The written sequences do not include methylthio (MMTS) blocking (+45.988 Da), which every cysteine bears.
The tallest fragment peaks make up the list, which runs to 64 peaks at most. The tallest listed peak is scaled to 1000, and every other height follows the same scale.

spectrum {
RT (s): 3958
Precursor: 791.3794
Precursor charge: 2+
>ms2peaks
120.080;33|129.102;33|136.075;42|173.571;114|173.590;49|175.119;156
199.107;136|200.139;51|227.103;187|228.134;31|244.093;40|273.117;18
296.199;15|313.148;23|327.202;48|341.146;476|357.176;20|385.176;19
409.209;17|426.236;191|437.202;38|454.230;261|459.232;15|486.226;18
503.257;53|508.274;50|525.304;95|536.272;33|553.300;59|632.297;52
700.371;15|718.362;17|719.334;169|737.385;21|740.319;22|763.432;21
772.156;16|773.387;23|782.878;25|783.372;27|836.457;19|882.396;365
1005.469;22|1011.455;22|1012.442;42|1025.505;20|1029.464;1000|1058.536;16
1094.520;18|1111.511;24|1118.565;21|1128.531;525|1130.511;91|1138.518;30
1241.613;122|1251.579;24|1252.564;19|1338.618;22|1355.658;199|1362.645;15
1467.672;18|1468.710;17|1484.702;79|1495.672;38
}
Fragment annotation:
175.119	y1 +R
503.257	y4 +NVD
632.297	y5 +E
719.334	y6 +S
882.396	y7 +Y
1029.464	y8 +F
1128.531	y9 +V
1241.613	y10 +L
1355.658	y11 +N
1484.702	y12 +E
227.103	b2 +PE
341.146	b3 +N
454.230	b4 +L
553.300	b5 +V
700.371	b6 +F
273.117	y2-NH3
486.226	y4-NH3
1011.455	y8-H2O
1012.442	y8-NH3
1111.511	y9-NH3
1467.672	y12-NH3
437.202	b4-NH3
536.272	b5-NH3
199.107	a2
313.148	a3
426.236	a4
525.304	a5
200.139	NL-CO internal
228.134	NL internal
244.093	EN internal
327.202	NLV internal
357.176	ENL internal
120.080	imm F
136.075	imm Y
Candidate: PENLVFYSENVDR - 99%
PTMs: none; Calculated mass: 1580.7471 Da; Mass error: -1.8 ppm; Intensity explained: 84%; Bonds covered: 10 of 12; Protein match: Predicted gene 5938 (Gm5938, A2AEN9); Observed mass: 1580.744 Da; Order not shown by the fragments: N10-D12

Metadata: Sample from Mus musculus. Conditions of this sample: material: lacrimal gland; strain: BALB/c; health: healthy control; time: 38 weeks of age; extract: urea lysate, S-Trap tryptic digest. Enzyme used for proteolysis: trypsin. Fragmentation: HCD; instrument: Orbitrap Fusion ETD.